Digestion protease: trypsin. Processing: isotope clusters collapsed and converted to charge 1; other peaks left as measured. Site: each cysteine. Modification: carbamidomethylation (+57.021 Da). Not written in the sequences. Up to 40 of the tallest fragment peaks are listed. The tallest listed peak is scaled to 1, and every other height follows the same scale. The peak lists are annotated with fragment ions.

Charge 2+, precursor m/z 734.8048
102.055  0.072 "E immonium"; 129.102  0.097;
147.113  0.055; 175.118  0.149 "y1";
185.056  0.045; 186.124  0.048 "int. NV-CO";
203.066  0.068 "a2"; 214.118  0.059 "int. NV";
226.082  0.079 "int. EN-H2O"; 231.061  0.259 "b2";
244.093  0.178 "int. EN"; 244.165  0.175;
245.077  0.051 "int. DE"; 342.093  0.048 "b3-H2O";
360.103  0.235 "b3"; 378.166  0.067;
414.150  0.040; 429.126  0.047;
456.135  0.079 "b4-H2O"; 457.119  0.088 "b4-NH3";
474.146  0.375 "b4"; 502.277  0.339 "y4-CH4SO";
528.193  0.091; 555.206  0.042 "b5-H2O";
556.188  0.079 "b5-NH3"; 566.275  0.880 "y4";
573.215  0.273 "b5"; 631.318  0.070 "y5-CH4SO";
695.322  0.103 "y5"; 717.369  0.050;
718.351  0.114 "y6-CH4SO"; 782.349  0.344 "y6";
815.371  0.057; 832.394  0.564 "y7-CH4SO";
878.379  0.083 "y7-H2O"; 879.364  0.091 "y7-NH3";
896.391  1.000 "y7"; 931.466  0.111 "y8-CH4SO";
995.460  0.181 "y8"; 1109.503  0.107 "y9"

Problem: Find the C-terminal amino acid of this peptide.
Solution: Arginine, i.e. R.

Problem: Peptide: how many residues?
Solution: A total of 12 residues.

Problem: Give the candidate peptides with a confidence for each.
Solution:
1. DDENVNSQ(deam)PFM(ox)R [high]
2. DDENVNSQ(deam)P(ox)FMR [very low]

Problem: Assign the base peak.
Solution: m/z 896.391: y7, the last 7 residues (NSQPFMR), charge 1+.

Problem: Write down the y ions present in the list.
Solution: y1, y4, y5, y6, y7, y8 and y9.

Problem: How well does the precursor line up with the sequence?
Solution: +1.0 ppm, based on a calculated m/z of 734.8041.

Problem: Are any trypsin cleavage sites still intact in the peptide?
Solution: None present.